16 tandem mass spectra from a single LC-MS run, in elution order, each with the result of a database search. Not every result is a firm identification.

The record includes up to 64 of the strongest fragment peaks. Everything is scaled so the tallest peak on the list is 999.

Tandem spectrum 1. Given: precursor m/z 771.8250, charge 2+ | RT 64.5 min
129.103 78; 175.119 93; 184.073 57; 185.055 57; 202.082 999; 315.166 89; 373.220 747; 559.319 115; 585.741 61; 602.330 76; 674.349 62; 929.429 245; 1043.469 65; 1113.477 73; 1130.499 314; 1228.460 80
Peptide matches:
1. SNISNAS[Phospho]DDSVPTR (0.99)
Explained intensity: 89%
Bonds covered: 6 of 13
Organism: Caenorhabditis elegans
Stretches of unproven order: S1-N2, S4-D8, S10-V11, P12-T13
Annotated peaks: b2 (202.08), y3 (373.22), y11-H3PO4 (1130.50), y9-H3PO4 (929.43), y5 (559.32), y1 (175.12), b3 (315.17), y10-H3PO4 (1043.47), y6 (674.35), b2-H2O (184.07), b2-NH3 (185.06)

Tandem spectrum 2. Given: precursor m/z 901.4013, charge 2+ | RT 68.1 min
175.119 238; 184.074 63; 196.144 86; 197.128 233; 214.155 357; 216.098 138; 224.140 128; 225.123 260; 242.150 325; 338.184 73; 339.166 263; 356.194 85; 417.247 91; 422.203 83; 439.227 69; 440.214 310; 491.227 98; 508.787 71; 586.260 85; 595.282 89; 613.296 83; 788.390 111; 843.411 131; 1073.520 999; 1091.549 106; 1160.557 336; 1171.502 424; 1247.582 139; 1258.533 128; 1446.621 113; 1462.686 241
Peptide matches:
1. QLNTSSPSTSSQS[Phospho]LER (0.35)
2. QLNTSSPSTSS[Phospho]QSLER (0.30)
3. QLNTSSPSTS[Phospho]SQSLER (0.25)
Localization is not certain.
Organism: Caenorhabditis elegans
Annotated peaks under the best match: y10-H3PO4 (1073.52), y10 (1171.50), a2 (214.16), y11-H3PO4 (1160.56), b2 (242.15), b4-NH3 (440.21), b3-NH3 (339.17), b2-NH3 (225.12), y14-H3PO4 (1462.69), y1 (175.12), y12-H3PO4 (1247.58), NT internal (216.10), b2-H2O (224.14), y11 (1258.53), y13 (1446.62), y7-H3PO4 (788.39), y3 (417.25), b3 (356.19), y10 2+ (586.26), b6-H2O (613.30), b3-H2O (338.18), b4-H2O (439.23)

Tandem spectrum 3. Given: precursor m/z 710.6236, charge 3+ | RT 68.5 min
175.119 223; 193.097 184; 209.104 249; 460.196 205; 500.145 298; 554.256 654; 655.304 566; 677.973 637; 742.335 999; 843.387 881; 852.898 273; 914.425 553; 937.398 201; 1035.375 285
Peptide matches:
1. EES[Phospho]PTRESGYATSTSYER (0.90)
Explained intensity: 82%
Bonds covered: 7 of 17
Organism: Caenorhabditis elegans
Stretches of unproven order: E1-S3, P4-Y10, S15-E17
Annotated peaks: y6 (742.34), y7 (843.39), y4 (554.26), precursor-H3PO4 3+ (677.97), y5 (655.30), y8 (914.43), b9-H2O (1035.38), y15 2+ (852.90), y1 (175.12)

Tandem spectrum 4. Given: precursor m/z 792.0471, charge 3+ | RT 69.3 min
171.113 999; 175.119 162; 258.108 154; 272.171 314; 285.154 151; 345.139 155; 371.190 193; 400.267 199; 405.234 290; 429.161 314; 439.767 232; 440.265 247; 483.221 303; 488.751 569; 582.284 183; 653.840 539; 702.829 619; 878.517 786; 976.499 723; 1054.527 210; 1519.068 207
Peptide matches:
1. VATGDGVQELPESDPS[Phospho]PSKKPR (0.60)
2. VATGDGVQELPESDPSPS[Phospho]KKPR (0.30)
Localization is not certain.
Organism: Caenorhabditis elegans
Annotated peaks under the best match: b2 (171.11), y8-H3PO4 (878.52), y8 (976.50), y12 2+ (702.83), y8 2+ (488.75), y12-H3PO4 2+ (653.84), PESD internal (429.16), y2 (272.17), b6-H2O (483.22), y8-H3PO4 2+ isotope (440.27), y8-H3PO4 2+ (439.77), y3 (400.27), QEL internal (371.19), b7-H2O (582.28), y1 (175.12), ATGD internal (345.14), QE internal (258.11), GVQ internal (285.15)

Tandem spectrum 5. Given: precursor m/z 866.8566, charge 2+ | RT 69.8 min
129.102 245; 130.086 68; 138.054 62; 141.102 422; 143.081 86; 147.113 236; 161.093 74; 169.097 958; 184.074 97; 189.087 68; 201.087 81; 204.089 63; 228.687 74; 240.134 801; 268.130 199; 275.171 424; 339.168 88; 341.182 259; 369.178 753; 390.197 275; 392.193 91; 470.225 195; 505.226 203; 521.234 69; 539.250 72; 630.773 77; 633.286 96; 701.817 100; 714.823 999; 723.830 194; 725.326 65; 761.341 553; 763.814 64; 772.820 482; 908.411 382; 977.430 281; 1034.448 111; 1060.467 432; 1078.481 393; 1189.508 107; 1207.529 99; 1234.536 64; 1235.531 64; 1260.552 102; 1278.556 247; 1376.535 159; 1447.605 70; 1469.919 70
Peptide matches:
1. STPAAETS[Phospho]FGAQDDGAK (0.90)
2. STPAAET[Phospho]SFGAQDDGAK (0.05)
Localization is not certain.
Explained intensity: 76%
Bonds covered: 9 of 16
Organism: Caenorhabditis elegans
Stretches of unproven order: S1-T2, P3-A4, A5-S8, G10-A11, G15-A16
Annotated peaks under the best match: PA internal (169.10), PAA internal (240.13), PAAE internal (369.18), y8 (761.34), y15 2+ (772.82), y3 (275.17), PA-CO internal (141.10), y11-H3PO4 (1078.48), y9 (908.41), y10-H3PO4 (977.43), y4 (390.20), TPAA internal (341.18), y13-H3PO4 (1278.56), y1-H2O (129.10), y1 (147.11), y5 (505.23), b3-H2O (268.13), PAAET internal (470.23), y15-H3PO4 2+ (723.83), y13 (1376.54), y12-H3PO4 (1207.53), y6 (633.29), b4-H2O (339.17), AA internal (143.08), AE internal (201.09), a2 (161.09), b6-H2O (539.25), y1-NH3 (130.09), b2 (189.09), y15-H2O 2+ (763.81)

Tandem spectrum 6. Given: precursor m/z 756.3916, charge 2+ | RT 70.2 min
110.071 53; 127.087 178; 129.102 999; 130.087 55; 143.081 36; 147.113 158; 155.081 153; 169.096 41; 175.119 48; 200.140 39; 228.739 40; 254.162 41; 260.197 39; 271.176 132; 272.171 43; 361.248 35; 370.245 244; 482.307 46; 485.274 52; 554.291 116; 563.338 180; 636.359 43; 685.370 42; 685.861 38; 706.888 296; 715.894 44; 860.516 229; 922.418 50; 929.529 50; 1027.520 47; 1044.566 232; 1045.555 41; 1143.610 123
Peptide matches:
1. AAKVDS[Phospho]PTVTTTLK (0.98)
Explained intensity: 71%
Bonds covered: 9 of 13
Organism: Caenorhabditis elegans
Stretches of unproven order: P7-V9
Annotated peaks: y1-H2O (129.10), b4 (370.25), y10-H3PO4 (1044.57), y8 (860.52), y5 (563.34), y1 (147.11), b3 (271.18), y11-H3PO4 (1143.61), b6-H3PO4 (554.29), y1-NH3 (130.09), b5 (485.27), y9-H3PO4 (929.53), y9 (1027.52), y12-H3PO4 2+ (636.36), AK internal (200.14), y2 (260.20), b2 (143.08), y3 (361.25)

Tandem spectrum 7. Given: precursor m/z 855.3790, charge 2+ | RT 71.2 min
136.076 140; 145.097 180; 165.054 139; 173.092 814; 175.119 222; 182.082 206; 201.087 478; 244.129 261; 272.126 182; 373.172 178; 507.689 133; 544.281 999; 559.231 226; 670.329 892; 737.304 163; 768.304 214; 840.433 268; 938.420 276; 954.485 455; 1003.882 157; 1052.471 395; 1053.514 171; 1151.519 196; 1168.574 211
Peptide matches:
1. TAAEADVNGLGS[Phospho]PSANR (0.98)
Explained intensity: 80%
Bonds covered: 8 of 16
Organism: Caenorhabditis elegans
Stretches of unproven order: T1-A2, A5-D6, V7-N8, G9-L10, G11-S12, P13-N16
Annotated peaks: y5 (544.28), y7-H3PO4 (670.33), b2 (173.09), AE internal (201.09), y10-H3PO4 (954.49), y9 (938.42), y9-H3PO4 (840.43), b3 (244.13), b6 (559.23), y1 (175.12), y7 (768.30), y12-H3PO4 (1168.57), y11 (1151.52), AAE internal (272.13), a2 (145.10), b4 (373.17)

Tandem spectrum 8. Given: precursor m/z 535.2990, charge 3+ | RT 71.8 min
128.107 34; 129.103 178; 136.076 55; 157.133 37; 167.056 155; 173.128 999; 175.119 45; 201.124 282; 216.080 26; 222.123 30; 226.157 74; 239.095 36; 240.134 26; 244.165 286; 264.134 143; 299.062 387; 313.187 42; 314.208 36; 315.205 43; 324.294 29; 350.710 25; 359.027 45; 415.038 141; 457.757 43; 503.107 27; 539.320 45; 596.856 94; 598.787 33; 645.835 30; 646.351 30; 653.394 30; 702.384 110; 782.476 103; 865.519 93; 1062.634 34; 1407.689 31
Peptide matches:
1. SILAQKT[Phospho]PEKLAPK (0.90)
Explained intensity: 63%
Bonds covered: 5 of 13
Organism: Caenorhabditis elegans
Stretches of unproven order: S1-I2, A4-T7, P8-L11, P13-K14
Annotated peaks: a2 (173.13), y2 (244.17), b2 (201.12), y1-H2O (129.10), y12 2+ (702.38), y7 (782.48), y11-H3PO4 2+ (596.86), y8-H3PO4 (865.52), y2-H2O (226.16), PEKLA internal (539.32), y3 (315.21), LAQ internal (313.19), b3 (314.21), y12-H3PO4 2+ (653.39), y11 2+ (645.84)

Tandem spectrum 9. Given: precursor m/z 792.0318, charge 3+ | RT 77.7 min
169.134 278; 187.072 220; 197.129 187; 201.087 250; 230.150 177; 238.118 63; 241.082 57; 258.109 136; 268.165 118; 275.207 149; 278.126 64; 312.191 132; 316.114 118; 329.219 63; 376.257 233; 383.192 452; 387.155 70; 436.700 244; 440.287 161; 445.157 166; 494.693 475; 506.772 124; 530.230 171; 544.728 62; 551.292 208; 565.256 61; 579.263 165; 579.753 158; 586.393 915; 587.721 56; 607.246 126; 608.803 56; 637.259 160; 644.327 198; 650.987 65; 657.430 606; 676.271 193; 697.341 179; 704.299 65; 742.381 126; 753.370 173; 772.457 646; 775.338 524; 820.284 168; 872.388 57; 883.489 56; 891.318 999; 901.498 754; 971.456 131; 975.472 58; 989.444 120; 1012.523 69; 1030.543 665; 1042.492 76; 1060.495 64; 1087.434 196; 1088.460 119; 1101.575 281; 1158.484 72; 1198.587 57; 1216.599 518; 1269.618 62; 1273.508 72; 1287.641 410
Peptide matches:
1. VS[Phospho]SAHEEAPVADAEEDAPLTKK (0.70)
2. VSS[Phospho]AHEEAPVADAEEDAPLTKK (0.25)
Localization is not certain.
Organism: Caenorhabditis elegans
Annotated peaks under the best match: b8 (891.32), y5 (586.39), y8 (901.50), y9 (1030.54), y7 (772.46), y6 (657.43), y11 (1216.60), b9 2+ (494.69), PVAD internal (383.19), y12 (1287.64), y10 (1101.58), PV-CO internal (169.13), EA internal (201.09), y3 (376.26), AD internal (187.07), y10 2+ (551.29), y12 2+ (644.33), b10 (1087.43), PV internal (197.13), TK internal (230.15), b7 (820.28), DAEE internal (445.16), PLTK internal (440.29), b12 2+ (637.26), b11 2+ (579.75), y2 (275.21), ADA internal (258.11), PLT internal (312.19), y14 2+ (742.38), y9-H2O 2+ (506.77), APV internal (268.17), DAE internal (316.11), b12 (1273.51), b11 (1158.48), y9-H2O (1012.52), b11-H3PO4 (1060.50), y6 2+ (329.22), y12-H2O (1269.62), y18 2+ (975.47), y11-H2O (1198.59), y8-H2O (883.49), y11 2+ (608.80)

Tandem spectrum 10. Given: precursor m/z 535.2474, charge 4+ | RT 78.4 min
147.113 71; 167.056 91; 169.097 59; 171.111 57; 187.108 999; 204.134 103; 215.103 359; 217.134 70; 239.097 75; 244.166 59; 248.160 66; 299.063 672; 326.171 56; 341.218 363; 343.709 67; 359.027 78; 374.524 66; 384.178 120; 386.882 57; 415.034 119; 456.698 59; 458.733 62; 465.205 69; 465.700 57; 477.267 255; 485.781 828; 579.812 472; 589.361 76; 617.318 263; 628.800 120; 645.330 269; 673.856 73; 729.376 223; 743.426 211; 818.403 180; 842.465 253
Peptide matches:
1. NRS[Phospho]PVHSAST[Phospho]PTGPDLLTK (0.35)
2. NRS[Phospho]PVHSAS[Phospho]TPTGPDLLTK (0.15)
3. NRSPVHS[Phospho]AST[Phospho]PTGPDLLTK (0.10)
4. NRS[Phospho]PVHS[Phospho]ASTPTGPDLLTK (0.05)
5. anything else (0.35)
Localization is not certain.
Annotated peaks under the best match: y7 (743.43), y5 (589.36), y1 (147.11), b8 2+ (465.21), y6 2+ (343.71), y2 (248.16), b8-NH3 2+ (456.70)

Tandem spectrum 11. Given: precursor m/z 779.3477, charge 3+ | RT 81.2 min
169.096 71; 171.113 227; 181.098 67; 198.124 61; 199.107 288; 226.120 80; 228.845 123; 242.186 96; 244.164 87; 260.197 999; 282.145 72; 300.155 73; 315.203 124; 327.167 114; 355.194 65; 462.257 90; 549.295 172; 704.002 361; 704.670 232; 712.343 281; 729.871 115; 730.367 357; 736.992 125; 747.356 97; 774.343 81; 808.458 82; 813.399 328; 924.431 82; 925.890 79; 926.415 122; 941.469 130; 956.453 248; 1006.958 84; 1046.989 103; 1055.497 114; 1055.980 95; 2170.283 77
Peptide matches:
1. GAPTTMKEHS[Phospho]FQQTYSSDLK (0.70)
2. GAPTT[Phospho]MKEHSFQQTYSSDLK (0.20)
Localization is not certain.
Organism: Caenorhabditis elegans
Annotated peaks under the best match: y2 (260.20), y7 (813.40), PT internal (199.11), y6 (712.34), y16-H3PO4 2+ (956.45), PT-CO internal (171.11), y5 (549.30), y8 (941.47), b4 (327.17), y18-H3PO4 2+ (1055.50), y2-H2O (242.19), y17 2+ (1055.98), y4 (462.26), y17-H3PO4 2+ (1006.96), y8-NH3 (924.43), b3 (226.12), PTT internal (300.16), PTT-H2O internal (282.15), AP internal (169.10), PT-H2O internal (181.10), a3 (198.12)

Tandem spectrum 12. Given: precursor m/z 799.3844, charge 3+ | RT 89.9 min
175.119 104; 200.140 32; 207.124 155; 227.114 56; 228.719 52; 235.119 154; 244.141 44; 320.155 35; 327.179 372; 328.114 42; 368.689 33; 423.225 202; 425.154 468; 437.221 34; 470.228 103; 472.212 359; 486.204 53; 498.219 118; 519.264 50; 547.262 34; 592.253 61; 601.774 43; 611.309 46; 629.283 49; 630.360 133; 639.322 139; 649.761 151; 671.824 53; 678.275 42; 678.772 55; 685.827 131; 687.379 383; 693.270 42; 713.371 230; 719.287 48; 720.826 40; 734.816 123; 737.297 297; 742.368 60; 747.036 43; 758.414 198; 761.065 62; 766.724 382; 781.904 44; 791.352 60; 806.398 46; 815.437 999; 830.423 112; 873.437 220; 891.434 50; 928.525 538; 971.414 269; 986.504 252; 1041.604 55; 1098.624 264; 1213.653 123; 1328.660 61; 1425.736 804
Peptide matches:
1. SRT[Phospho]PTNPHPDDGLLGAGPSSALR (0.99)
Explained intensity: 86%
Bonds covered: 14 of 22
Organism: Caenorhabditis elegans
Stretches of unproven order: S1-R2, P4-N6, P9-D10, P18-L22
Annotated peaks: y9 (815.44), y15 (1425.74), y10 (928.53), b3 (425.15), y7 (687.38), precursor-H3PO4 3+ (766.72), b3-H3PO4 (327.18), b6 (737.30), b8 (971.41), y12 (1098.62), y20 2+ (986.50), y15 2+ (713.37), b8-H3PO4 (873.44), y8 (758.41), PH-CO internal (207.12), PH internal (235.12), b11 2+ (649.76), b6-H3PO4 (639.32), y6 (630.36), b13-H3PO4 2+ (685.83), b13 2+ (734.82), y13 (1213.65), PDDGL internal (498.22), y17 2+ (830.42), y1 (175.12), b10 2+ (592.25), b14 2+ (791.35), b14-H3PO4 2+ (742.37), b2-NH3 (227.11), y11 (1041.60), b12 2+ isotope (678.77), b8 2+ (486.20), b12-H3PO4 2+ (629.28), b6-H2O (719.29), b16-H3PO4 2+ (806.40), b2 (244.14), y16 2+ (781.90), b12 2+ (678.28), PDD internal (328.11), PTNPH internal (547.26), b8-H3PO4 2+ (437.22), b7-H3PO4 2+ (368.69)

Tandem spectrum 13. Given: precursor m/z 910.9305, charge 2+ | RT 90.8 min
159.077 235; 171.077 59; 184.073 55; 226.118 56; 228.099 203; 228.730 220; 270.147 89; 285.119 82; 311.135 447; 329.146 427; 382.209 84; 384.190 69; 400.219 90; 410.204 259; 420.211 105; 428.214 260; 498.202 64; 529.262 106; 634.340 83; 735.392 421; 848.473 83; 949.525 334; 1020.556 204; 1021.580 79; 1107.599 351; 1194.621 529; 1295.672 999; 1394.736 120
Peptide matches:
1. SAS[Phospho]TVTSSATITTLDSAK (0.85)
2. SAST[Phospho]VTSSATITTLDSAK (0.05)
3. S[Phospho]ASTVTSSATITTLDSAK (0.05)
Localization is not certain.
Explained intensity: 73%
Bonds covered: 11 of 17
Organism: Caenorhabditis elegans
Stretches of unproven order: S1-A2, S3-T4, T13-L14, D15-K18
Annotated peaks under the best match: y13 (1295.67), y12 (1194.62), b4-H3PO4 (329.15), y7 (735.39), y11 (1107.60), y9 (949.53), b5-H3PO4 (428.21), b2 (159.08), y10 (1020.56), b3-H3PO4 (228.10), y14 (1394.74), b6-H3PO4 (529.26), y4 (420.21), y8 (848.47), y6 (634.34)

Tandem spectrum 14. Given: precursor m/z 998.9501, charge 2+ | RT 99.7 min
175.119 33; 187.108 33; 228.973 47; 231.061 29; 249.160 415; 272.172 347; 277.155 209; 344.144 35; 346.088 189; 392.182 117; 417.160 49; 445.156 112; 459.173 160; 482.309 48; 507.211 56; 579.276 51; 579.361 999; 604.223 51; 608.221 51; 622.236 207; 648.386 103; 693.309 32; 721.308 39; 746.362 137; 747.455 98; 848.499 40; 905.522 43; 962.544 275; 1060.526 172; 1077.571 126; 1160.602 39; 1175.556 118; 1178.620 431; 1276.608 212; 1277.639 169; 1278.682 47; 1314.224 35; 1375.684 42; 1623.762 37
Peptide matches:
1. YLDDDVTDGGTVS[Phospho]PPLPR (0.99)
Explained intensity: 91%
Bonds covered: 12 of 17
Organism: Caenorhabditis elegans
Stretches of unproven order: Y1-L2, G9-V12, P15-L16
Annotated peaks: y5 (579.36), y12-H3PO4 (1178.62), a2 (249.16), y2 (272.17), y10-H3PO4 (962.54), y12 (1276.61), b2 (277.16), b5 (622.24), DDD internal (346.09), y10 (1060.53), LDDD internal (459.17), y6 (746.36), y11-H3PO4 (1077.57), y11 (1175.56), b3 (392.18), DDDV internal (445.16), y6-H3PO4 (648.39), y7-H3PO4 (747.46), b4 (507.21), b5-H2O (604.22), y11-H2O 2+ (579.28), y4 (482.31), y9-H3PO4 (905.52), y13 (1375.68), y8-H3PO4 (848.50), b6 (721.31), LDD internal (344.14), y1 (175.12), a6 (693.31), DD internal (231.06)

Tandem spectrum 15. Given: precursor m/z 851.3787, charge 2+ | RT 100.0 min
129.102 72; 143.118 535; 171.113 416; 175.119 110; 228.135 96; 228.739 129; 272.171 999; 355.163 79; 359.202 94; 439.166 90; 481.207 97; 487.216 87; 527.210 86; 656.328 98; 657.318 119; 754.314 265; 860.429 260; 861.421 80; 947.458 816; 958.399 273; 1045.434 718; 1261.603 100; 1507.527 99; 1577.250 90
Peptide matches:
1. AVGDSNISGFSLDS[Phospho]PR (0.90)
2. AVGDSNISGFS[Phospho]LDSPR (0.10)
Localization is not certain.
Explained intensity: 86%
Bonds covered: 8 of 15
Organism: Caenorhabditis elegans
Stretches of unproven order: A1-V2, D4-I7, G9-F10, S11-D13
Annotated peaks under the best match: y2 (272.17), y9-H3PO4 (947.46), y9 (1045.43), a2 (143.12), b2 (171.11), y8 (958.40), y6 (754.31), y8-H3PO4 (860.43), b7 (657.32), y1 (175.12), y12-H3PO4 (1261.60), y6-H3PO4 (656.33), b3 (228.14), y3 (439.17), b6-NH3 (527.21)

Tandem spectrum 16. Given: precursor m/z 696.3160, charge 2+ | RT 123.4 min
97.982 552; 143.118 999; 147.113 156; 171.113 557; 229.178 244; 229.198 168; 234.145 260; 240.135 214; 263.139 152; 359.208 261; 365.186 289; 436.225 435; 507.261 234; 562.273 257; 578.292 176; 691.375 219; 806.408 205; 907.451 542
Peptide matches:
1. AVS[Phospho]FTDLAAAMSK (0.99)
Explained intensity: 77%
Bonds covered: 10 of 12
Organism: Caenorhabditis elegans
Stretches of unproven order: A1-V2, S3-F4
Annotated peaks: a2 (143.12), b2 (171.11), y9 (907.45), y4 (436.23), y3 (365.19), y2 (234.15), y11-H3PO4 2+ (562.27), y5 (507.26), y7 (691.38), b3-H3PO4 (240.14), y8 (806.41), y6 (578.29), y1 (147.11)

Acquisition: In terms of species, the sample is from Caenorhabditis elegans. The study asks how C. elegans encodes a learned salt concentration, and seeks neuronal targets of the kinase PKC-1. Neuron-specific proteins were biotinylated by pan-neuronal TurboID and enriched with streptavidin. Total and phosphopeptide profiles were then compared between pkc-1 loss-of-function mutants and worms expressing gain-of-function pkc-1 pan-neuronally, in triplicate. Experimental condition: material: whole animals, neuronal proteins labelled by TurboID; genotype: pan-neuronal pkc-1(A160E) gain of function; pan-neuronal TurboID; time: young adult; extract: streptavidin-enriched proteins, phosphopeptides. The proteins underwent trypsin digestion. Setup: Q Exactive HF, HCD.